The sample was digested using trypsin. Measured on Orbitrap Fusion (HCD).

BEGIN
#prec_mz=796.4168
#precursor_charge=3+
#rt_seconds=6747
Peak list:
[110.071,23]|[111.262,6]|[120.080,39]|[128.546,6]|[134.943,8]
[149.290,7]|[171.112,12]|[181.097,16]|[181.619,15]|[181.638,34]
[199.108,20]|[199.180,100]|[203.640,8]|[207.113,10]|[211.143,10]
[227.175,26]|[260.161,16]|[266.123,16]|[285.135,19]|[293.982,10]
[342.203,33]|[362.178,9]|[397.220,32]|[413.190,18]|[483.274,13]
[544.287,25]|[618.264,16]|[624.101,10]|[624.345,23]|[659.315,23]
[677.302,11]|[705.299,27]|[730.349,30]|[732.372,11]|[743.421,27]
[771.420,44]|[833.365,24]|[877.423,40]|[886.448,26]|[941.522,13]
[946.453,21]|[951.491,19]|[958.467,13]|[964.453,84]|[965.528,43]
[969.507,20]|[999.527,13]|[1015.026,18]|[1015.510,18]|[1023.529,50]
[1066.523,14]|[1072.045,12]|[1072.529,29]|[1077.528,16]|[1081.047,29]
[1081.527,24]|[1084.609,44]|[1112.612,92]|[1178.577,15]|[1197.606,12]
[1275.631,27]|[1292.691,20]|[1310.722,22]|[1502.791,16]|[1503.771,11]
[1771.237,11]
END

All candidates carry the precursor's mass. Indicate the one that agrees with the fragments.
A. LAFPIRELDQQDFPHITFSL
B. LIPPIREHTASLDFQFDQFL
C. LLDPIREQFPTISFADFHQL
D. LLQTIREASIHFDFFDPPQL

C

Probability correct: 0.99
Marked peaks: H immonium 110.071 | F immonium 120.080 | PT-CO internal 171.112 | PT-H2O internal 181.097 | PT internal 199.108 | a2 199.180 | PI internal 211.143 | b2 227.175 | y2 260.161 | HQ internal 266.123 | FH internal 285.135 | b3 342.203 | y3 397.220 | FHQ internal 413.190 | b8^2+ 483.274 | y4 544.287 | PIREQ internal 624.345 | y5 659.315 | y6 730.349 | PIREQF internal 771.420 | y7 877.423 | y8-H2O 946.453 | y8 964.453 | b8 965.528 | y17-NH3^2+ 1015.026 | y17^2+ 1023.529 | y18-H2O^2+ 1072.045 | y18-NH3^2+ 1072.529 | y9 1077.528 | y18^2+ 1081.047 | a9 1084.609 | b9 1112.612 | y10 1178.577 | y11 1275.631 | b11-H2O 1292.691 | b11 1310.722